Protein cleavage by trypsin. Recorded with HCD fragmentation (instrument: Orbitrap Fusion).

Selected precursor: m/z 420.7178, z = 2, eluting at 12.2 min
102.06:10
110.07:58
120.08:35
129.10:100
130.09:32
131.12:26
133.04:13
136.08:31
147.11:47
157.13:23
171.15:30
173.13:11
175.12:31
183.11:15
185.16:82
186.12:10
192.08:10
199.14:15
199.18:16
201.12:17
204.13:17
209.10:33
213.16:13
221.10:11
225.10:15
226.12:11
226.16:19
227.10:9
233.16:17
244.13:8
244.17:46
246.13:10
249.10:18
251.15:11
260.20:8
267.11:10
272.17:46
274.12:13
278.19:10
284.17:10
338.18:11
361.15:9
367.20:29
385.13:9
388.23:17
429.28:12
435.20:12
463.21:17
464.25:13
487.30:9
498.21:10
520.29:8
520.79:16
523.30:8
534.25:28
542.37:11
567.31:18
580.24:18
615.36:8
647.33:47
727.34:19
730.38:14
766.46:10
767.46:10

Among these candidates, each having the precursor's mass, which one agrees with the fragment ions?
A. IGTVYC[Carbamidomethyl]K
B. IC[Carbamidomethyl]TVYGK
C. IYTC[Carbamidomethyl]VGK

Answer: B

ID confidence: 0.95
Peak annotations: y1-H2O 129.10, y1-NH3 130.09, immonium C(cam) 133.04, immonium Y 136.08, y1 147.11, y2-H2O 186.12, y2 204.13, a2 246.13, b2 274.12, y3 367.20, y5 567.31, y6 727.34